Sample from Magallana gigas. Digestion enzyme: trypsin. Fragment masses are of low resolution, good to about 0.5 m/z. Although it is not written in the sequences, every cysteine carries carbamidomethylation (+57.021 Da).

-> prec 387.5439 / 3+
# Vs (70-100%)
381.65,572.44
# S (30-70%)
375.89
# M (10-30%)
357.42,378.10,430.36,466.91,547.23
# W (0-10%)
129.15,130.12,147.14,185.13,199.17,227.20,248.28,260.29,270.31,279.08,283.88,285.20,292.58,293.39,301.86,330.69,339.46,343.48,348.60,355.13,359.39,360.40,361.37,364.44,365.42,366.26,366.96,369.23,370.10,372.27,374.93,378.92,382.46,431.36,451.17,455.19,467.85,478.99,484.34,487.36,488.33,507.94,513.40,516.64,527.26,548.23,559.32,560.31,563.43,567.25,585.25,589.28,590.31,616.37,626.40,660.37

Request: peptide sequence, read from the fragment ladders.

With m/z 387.5439 and charge 3+, the precursor has a neutral mass of 1159.610 Da.

The y series is read from the C-terminus and starts from water plus a proton (19.018):
y1 147.14: +128.12 = K/Q
y2 260.29: +113.15 = L/I
y3 359.39: +99.10 = V
y4 430.36: +70.97 = A
y5 559.32: +128.96 = E
y6 660.37: +101.05 = T
Gap from the last y ion to MH+: 500.25 = an unread stretch

Together the steps give {500.25}TEAVL(K/Q), with each open stretch written as its mass. L is written for L/I.

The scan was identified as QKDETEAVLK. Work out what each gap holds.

500.25 = QKDE (calculated 500.223)
Its calculated mass is 1159.608 Da, and the precursor gives 1159.610.

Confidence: confident, 99%
Assigned peaks:
381.65	precursor-18^3
430.36	y4
357.42	b6-18^2
559.32	y5
359.39	y3
147.14	y1
431.36	y4 iso1
260.29	y2
560.31	y5 iso1
660.37	y6
360.40	y3 iso1
372.27	b3